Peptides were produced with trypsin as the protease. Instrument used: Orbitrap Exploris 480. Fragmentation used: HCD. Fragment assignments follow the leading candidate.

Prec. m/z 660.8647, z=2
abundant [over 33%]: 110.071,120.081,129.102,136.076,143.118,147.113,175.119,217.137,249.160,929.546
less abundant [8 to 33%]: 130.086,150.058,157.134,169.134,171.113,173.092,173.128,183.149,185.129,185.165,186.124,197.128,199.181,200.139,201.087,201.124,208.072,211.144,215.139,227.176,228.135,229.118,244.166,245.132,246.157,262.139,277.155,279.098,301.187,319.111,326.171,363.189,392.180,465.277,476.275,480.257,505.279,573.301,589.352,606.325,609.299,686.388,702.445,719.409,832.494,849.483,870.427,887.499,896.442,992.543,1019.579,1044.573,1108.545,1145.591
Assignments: 120.081 (Imm-F), 129.102 (y1-H2O), 130.086 (y1-NH3), 136.076 (Imm-Y), 147.113 (y1), 244.166 (y2), 249.160 (a2), 277.155 (b2), 326.171 (internal DPL), 392.180 (b3), 465.277 (y8^2), 505.279 (y4), 606.325 (y5), 686.388 (internal PLLTNF), 719.409 (y6), 832.494 (y7), 929.546 (y8), 1044.573 (y9)
Proposed sequence: IYDPLLTNFPK
Reliability: 99%
PTMs: none
Elemental formula: C64H97N13O17
Calculated mass: 1319.7125 Da
Bonds covered: 8 of 10
Precursor neutral mass: 1319.715 Da